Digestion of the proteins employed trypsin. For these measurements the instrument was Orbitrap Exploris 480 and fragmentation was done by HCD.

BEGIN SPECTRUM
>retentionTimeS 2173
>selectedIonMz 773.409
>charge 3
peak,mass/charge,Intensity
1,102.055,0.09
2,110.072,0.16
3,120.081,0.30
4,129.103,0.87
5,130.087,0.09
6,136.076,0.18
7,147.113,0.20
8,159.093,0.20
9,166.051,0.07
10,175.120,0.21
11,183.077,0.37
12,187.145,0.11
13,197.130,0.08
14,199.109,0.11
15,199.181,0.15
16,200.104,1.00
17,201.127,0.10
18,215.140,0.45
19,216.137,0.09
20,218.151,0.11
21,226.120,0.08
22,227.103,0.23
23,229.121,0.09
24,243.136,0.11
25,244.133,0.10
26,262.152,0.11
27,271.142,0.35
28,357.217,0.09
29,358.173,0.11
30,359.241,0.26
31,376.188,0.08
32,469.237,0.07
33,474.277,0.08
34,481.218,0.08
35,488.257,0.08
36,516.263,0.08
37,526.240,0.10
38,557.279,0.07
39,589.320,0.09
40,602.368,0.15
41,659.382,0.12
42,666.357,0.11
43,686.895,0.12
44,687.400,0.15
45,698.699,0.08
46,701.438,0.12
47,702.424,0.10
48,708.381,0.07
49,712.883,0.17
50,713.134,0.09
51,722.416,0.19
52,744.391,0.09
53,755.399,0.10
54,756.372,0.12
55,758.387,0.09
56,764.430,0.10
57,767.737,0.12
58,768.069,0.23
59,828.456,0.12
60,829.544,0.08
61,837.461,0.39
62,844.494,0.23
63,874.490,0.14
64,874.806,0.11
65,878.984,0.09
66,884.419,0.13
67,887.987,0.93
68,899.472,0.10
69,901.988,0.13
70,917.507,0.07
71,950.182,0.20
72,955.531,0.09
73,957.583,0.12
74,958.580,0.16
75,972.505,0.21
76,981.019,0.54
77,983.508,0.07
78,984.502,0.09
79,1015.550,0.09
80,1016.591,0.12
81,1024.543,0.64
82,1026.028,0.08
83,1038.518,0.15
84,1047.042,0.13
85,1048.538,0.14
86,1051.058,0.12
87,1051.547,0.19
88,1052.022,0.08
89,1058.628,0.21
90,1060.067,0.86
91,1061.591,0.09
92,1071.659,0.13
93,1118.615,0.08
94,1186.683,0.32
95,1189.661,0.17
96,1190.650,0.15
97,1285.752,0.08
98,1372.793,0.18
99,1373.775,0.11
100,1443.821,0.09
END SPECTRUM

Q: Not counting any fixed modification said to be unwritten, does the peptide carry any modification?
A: No, nothing to report.

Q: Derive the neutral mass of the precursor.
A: By the relation M = (m/z − 1.00728) × 3, M is 2317.205 Da.

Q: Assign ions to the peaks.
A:
immonium E: 102.055
immonium W: 159.093
y1: 175.120
b2-17: 183.077
b2: 200.104
internal IE-28: 215.140
internal DI: 229.121
internal IE: 243.136
b3: 271.142
internal EKV: 357.217
b4: 358.173
y3: 359.241
y4: 474.277
b5-18: 526.240
y5: 602.368
y12^2: 686.895
y12^2 M+1: 687.400
y6: 701.438
y13^2: 722.416
y14-17^2: 764.430
prec-17^3: 767.737
prec-17^3 M+1: 768.069
y15-18^2: 828.456
y15^2: 837.461
y16-18^2: 878.984
y16^2: 887.987
y8: 958.580
y17-17^2: 972.505
y17^2: 981.019
y18-18^2: 1015.550
y18^2: 1024.543
y19-18^2: 1051.058
y19-17^2: 1051.547
y19^2: 1060.067
y9: 1071.659
y10: 1186.683
y11: 1285.752
y12: 1372.793
y13: 1443.821

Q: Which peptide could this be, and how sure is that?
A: AQASWTETASVDIEKVKDAIR
Confidence in the match: confident, 99%

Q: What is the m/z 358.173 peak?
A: Identity of m/z 358.173: b4 - the first 4 residues (AQAS), charge 1+.